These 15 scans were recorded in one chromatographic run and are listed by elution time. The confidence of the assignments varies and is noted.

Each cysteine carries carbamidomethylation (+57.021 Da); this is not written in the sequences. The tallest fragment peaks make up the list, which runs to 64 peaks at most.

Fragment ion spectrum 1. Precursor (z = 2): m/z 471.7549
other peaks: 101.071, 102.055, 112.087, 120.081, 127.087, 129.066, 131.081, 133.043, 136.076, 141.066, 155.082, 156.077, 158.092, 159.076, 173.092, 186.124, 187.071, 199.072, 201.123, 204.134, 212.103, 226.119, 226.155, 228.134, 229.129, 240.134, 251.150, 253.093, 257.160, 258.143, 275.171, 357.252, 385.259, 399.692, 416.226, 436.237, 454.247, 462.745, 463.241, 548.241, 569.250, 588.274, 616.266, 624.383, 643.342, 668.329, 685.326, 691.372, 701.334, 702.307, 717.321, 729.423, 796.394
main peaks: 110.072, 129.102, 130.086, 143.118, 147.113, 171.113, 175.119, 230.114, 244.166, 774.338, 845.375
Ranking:
#1 GPIRDEAGK - 70%
Assignments:
* 102.055 = imm E
* 112.087 = imm R-NH3
* 127.087 = a_2+
* 129.102 = y_1-H2O+
* 130.086 = y_1-NH3+
* 147.113 = y_1+
* 155.082 = b_2+
* 186.124 = y_2-H2O+
* 204.134 = y_2+
* 257.160 = y_3-H2O+
* 258.143 = y_3-NH3+
* 275.171 = y_3+
* 462.745 = parent-H2O++
* 463.241 = parent-NH3++
* 796.394 = b_8+

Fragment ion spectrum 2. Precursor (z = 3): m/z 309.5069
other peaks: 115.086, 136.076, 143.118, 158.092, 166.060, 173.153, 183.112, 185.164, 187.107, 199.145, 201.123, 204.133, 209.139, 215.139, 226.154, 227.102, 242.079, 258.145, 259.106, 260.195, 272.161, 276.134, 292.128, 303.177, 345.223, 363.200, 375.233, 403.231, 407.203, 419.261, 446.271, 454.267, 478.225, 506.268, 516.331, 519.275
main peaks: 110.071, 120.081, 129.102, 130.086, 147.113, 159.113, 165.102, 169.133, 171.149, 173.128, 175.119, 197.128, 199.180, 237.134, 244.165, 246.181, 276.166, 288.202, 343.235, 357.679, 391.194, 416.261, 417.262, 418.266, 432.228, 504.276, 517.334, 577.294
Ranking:
#1 LVHVDTSR - 85%
Molecular formula: C39H67N13O13
Matched intensity: 12%
Backbone bonds with an ion: 5 of 7
Assignments:
* 110.071 = imm H
* 158.092 = y_1-NH3+
* 175.119 = y_1+
* 185.164 = a_2+
* 357.679 = y_6++
* 363.200 = y_3+
* 478.225 = y_4+
* 577.294 = y_5+

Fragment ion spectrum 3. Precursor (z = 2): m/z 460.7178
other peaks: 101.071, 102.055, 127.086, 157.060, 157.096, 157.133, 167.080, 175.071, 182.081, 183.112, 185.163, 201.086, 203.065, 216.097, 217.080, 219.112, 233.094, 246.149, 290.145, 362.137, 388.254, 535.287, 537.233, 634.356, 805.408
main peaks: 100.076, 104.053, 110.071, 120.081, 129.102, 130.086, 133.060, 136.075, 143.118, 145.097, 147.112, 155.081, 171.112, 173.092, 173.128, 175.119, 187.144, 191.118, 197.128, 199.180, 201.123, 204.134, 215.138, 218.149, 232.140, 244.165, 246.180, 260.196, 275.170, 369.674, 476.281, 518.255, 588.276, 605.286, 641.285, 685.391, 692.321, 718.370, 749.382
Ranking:
#1 SDLSVEDR - 80%
Assignments:
* 102.055 = imm E
* 175.071 = a_2+
* 175.119 = y_1+
* 203.065 = b_2+
* 290.145 = y_2+
* 518.255 = y_4+
* 605.286 = y_5+
* 718.370 = y_6+

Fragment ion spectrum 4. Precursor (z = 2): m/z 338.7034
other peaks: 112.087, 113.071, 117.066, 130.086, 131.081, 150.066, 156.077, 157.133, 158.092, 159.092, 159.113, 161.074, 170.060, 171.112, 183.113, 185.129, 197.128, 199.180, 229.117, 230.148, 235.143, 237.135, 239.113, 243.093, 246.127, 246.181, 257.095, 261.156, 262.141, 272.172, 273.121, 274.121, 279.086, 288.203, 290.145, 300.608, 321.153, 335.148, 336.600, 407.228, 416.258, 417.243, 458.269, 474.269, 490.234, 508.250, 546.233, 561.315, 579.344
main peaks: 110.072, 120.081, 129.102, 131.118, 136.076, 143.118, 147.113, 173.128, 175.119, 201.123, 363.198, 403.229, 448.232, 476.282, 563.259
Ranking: none found

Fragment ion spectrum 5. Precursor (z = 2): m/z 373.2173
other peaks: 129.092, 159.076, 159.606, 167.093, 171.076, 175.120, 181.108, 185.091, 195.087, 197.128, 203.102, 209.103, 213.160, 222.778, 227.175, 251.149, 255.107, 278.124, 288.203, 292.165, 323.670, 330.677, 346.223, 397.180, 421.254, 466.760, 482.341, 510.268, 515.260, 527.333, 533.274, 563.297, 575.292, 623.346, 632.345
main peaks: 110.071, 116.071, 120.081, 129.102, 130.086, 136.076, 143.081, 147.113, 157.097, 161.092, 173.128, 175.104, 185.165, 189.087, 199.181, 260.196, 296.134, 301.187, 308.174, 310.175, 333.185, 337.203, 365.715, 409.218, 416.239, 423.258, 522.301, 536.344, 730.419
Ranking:
#1 LVMTPGK - 45%
Assignments:
* 129.102 = y_1-H2O+
* 130.086 = y_1-NH3+
* 147.113 = y_1+
* 185.165 = a_2+
* 213.160 = b_2+
* 301.187 = y_3+
* 515.260 = y_5-H2O+
* 533.274 = y_5+
* 632.345 = y_6+

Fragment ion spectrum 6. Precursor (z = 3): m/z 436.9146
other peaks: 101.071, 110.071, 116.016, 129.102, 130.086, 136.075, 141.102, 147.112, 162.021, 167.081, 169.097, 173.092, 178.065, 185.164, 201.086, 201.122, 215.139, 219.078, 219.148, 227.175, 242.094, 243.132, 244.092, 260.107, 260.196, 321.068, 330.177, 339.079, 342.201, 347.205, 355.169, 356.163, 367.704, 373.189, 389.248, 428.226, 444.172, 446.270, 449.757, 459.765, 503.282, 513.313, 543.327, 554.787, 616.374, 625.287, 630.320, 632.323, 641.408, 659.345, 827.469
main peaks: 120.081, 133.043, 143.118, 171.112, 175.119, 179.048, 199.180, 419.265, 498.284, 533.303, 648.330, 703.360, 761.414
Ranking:
#1 IEAPAGEKPAAVR - 90%
Molecular formula: C57H97N17O18
Matched intensity: 10%
Backbone bonds with an ion: 7 of 12
Assignments:
* 175.119 = y_1+
* 215.139 = a_2+
* 243.132 = b_2+
* 449.757 = y_9++
* 498.284 = y_10++
* 513.313 = y_5+
* 641.408 = y_6+
* 827.469 = y_8+

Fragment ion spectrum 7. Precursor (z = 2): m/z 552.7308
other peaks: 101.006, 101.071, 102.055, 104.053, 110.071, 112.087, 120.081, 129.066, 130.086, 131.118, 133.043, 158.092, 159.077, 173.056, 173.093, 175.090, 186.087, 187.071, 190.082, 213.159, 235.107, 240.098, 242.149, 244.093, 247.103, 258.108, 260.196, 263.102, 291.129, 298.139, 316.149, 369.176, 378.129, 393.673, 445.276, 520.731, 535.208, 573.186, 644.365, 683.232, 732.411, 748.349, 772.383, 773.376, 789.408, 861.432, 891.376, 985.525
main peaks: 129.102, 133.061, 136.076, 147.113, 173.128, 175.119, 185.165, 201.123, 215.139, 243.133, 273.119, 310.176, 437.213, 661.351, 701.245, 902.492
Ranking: none found

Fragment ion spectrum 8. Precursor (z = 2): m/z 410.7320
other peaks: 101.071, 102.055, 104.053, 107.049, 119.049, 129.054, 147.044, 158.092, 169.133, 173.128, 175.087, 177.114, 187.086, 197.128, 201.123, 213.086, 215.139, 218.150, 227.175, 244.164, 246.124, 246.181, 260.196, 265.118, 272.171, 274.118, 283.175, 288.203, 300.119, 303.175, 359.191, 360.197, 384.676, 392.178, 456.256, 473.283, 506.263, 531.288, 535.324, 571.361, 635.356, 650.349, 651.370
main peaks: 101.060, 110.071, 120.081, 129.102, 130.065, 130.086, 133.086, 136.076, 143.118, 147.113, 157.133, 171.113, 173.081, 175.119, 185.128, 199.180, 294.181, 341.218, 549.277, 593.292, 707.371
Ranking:
#1 LGDFGLAK - 75%
#2 IGDFGLAK - 5%
Leucine and isoleucine cannot be told apart here.
Assignments, assuming the first:
* 120.081 = imm F
* 129.102 = y_1-H2O+
* 130.086 = y_1-NH3+
* 143.118 = a_2+
* 147.113 = y_1+
* 171.113 = b_2+
* 201.123 = y_2-NH3+
* 218.150 = y_2+
* 535.324 = y_5+
* 650.349 = y_6+
* 707.371 = y_7+

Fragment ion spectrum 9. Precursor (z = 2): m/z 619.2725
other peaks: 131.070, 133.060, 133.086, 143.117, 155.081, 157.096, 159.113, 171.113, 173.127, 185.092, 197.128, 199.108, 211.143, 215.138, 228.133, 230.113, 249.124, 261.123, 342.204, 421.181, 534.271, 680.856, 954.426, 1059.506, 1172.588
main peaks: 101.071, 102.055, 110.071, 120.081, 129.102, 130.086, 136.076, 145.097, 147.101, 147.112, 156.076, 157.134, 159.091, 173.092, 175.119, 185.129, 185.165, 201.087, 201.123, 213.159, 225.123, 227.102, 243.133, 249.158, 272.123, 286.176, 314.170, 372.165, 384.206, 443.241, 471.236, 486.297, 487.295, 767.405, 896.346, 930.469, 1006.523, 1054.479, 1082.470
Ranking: none found

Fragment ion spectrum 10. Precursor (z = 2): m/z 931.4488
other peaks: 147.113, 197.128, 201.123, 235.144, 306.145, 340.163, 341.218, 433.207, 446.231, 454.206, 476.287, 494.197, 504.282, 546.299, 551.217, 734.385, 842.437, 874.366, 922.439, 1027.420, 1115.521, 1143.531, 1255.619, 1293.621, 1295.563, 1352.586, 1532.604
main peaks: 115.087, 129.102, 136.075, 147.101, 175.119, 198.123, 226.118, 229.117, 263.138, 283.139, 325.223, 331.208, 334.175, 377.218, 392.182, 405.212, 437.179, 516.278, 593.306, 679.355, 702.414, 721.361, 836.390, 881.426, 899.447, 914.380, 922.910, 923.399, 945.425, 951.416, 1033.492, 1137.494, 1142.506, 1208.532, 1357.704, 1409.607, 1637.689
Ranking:
#1 DLYINQAVHM(+15.99)DISGNR - 90%
Molecular formula: C78H124N24O27S
Matched intensity: 17%
Backbone bonds with an ion: 6 of 15
Assignments:
* 136.075 = imm Y
* 175.119 = y_1+
* 201.123 = a_2+
* 229.117 = b_2+
* 392.182 = b_3+
* 546.299 = y_5+
* 881.426 = y_8-CH4SO+
* 899.447 = b_8-H2O+
* 922.439 = parent-H2O++
* 945.425 = y_8+
* 1115.521 = y_10+
* 1293.621 = y_12-CH4SO+
Looks chimeric with: VYAAVPVKPSDAFPNASK, 2+, precursor 931.00. Ions: y_1+ 147.113, b_2+ 263.138, b_3+ 334.175, b_4+ 405.212, b_5+ 504.282, y_5+ 516.278, y_7+ 734.385, y_10+ 1033.492, y_13+ 1357.704

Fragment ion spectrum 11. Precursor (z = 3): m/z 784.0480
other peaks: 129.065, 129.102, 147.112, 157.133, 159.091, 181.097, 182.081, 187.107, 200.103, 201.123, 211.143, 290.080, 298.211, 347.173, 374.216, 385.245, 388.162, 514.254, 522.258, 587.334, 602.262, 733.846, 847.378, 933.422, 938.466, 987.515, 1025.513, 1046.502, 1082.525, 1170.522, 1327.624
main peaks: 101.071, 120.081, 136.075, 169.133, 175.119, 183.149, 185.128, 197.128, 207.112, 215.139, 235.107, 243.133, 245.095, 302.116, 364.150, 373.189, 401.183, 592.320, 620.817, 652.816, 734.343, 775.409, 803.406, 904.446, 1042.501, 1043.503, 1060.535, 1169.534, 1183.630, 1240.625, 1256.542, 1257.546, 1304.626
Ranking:
#1 FAQAQNCLLPM(+15.99)GVTSENVAQR - 90%
Molecular formula: C98H160N30O33S2
Matched intensity: 39%
Backbone bonds with an ion: 8 of 20
Protein's organism: Arabidopsis thaliana
Assignments:
* 101.071 = imm Q
* 120.081 = imm F
* 175.119 = y_1+
* 302.116 = internal-PM(+15.99)G
* 347.173 = b_3+
* 374.216 = y_3+
* 388.162 = internal-NCL
* 401.183 = b_4-NH3+
* 522.258 = y_10-NH3++
* 620.817 = y_12-CH4SO++
* 652.816 = y_12++
* 803.406 = y_7+
* 904.446 = y_8+
* 933.422 = b_8+
* 1043.503 = y_10-NH3+
* 1046.502 = b_9+
* 1060.535 = y_10+
* 1240.625 = y_12-CH4SO+
* 1304.626 = y_12+

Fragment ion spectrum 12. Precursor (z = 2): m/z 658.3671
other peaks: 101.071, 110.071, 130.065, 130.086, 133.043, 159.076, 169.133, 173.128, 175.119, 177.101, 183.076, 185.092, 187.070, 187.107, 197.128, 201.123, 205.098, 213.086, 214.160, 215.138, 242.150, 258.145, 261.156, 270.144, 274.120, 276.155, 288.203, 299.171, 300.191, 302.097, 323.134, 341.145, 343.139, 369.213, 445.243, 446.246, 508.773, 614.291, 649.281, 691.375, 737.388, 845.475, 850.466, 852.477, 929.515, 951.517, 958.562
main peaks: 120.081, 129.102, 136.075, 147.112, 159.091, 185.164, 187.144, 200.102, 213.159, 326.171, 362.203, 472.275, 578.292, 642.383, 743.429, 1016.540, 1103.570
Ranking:
#1 LVEENKQLQSK - 40%
Assignments:
* 101.071 = imm Q
* 129.102 = y_1-H2O+
* 130.086 = y_1-NH3+
* 147.112 = y_1+
* 185.164 = a_2+
* 213.159 = b_2+
* 362.203 = y_3+
* 845.475 = y_7+
* 1103.570 = y_9+

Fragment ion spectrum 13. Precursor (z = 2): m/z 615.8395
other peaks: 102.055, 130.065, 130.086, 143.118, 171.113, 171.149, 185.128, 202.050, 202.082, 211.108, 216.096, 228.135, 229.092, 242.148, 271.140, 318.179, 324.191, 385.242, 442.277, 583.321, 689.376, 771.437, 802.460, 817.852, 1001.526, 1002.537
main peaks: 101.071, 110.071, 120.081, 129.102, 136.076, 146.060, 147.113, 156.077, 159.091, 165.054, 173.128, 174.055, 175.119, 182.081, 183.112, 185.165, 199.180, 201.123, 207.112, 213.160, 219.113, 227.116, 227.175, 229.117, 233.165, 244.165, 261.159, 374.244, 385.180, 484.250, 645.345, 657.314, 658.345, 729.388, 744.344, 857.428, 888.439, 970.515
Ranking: no confident match

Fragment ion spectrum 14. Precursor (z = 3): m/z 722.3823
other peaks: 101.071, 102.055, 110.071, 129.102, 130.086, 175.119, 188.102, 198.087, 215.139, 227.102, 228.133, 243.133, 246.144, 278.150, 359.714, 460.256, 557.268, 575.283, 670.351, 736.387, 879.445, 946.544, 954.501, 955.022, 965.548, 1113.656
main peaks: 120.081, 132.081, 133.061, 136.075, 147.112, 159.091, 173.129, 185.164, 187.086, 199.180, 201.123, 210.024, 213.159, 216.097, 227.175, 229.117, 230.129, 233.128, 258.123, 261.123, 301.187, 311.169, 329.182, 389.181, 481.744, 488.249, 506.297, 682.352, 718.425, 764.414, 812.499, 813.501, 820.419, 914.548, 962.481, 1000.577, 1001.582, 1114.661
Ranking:
#1 AWPLVHTAVVEPETEPYVK - 75%
Assignments:
* 102.055 = imm E
* 110.071 = imm H
* 129.102 = y_1-H2O+
* 130.086 = y_1-NH3+
* 136.075 = imm Y
* 147.112 = y_1+
* 159.091 = imm W
* 230.129 = a_2+
* 258.123 = b_2+
* 481.744 = y_8++
* 506.297 = y_4+
* 736.387 = y_6+
* 954.501 = y_17++
* 962.481 = y_8+

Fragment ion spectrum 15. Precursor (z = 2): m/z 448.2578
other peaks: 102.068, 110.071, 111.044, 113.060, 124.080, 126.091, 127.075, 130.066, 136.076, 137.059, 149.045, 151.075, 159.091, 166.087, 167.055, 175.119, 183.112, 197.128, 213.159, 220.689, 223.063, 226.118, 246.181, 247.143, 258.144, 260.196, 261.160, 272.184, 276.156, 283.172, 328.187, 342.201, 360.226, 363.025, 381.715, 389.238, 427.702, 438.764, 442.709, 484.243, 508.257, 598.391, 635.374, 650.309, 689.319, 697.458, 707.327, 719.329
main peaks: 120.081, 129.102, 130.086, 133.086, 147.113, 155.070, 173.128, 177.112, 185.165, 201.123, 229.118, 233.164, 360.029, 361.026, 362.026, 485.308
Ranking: none found

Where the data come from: This one is from Arabidopsis thaliana. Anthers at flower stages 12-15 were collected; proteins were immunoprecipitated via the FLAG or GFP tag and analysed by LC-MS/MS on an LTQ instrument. Conditions of this sample: material: anthers; time: flower stage 12-15; genotype: QQS overexpression (35S:QQS-GFP); extract: anti-GFP immunoprecipitation. The digestion used trypsin. Recorded with HCD fragmentation (instrument: LTQ).